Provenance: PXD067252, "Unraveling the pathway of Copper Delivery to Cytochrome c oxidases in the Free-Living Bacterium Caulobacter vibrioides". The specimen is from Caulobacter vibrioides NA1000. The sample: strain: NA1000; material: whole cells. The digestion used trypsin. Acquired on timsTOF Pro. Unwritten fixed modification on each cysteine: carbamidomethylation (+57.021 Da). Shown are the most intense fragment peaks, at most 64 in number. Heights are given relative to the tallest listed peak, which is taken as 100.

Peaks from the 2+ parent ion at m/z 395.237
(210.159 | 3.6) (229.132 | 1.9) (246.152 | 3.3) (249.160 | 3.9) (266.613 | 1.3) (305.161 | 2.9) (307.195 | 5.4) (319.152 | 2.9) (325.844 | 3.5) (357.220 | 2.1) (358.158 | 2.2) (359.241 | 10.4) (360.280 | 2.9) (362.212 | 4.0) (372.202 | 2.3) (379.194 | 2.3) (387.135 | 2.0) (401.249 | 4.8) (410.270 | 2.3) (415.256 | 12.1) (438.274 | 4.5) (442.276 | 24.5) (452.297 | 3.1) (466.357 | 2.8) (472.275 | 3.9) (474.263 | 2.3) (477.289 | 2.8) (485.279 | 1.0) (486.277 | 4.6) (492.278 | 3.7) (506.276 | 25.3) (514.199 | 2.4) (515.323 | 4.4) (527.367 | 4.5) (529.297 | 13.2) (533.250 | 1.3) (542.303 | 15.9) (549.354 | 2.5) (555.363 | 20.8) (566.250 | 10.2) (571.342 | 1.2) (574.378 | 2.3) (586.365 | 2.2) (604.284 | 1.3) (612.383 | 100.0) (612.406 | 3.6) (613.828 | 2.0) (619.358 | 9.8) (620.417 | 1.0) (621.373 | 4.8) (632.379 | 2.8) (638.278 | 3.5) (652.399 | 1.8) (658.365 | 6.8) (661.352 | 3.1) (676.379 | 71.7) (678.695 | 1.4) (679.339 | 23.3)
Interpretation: IGLM(+15.99)LAR
Est. probability: 99%
Elemental formula: C34H64N10O9S; Theoretical neutral mass: 788.4578 Da; Intensity explained: 57%; Cleavages seen: 5 of 6; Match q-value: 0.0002; Residues whose order the peaks leave open: A6-R7
Peak annotations:
mz,ion
246.152,y2+
359.241,y3+
506.276,y4+
619.358,y5+
676.379,y6+
229.132,y2-NH3+
442.276,y4-CH4SO+
555.363,y5-CH4SO+
612.383,y6-CH4SO+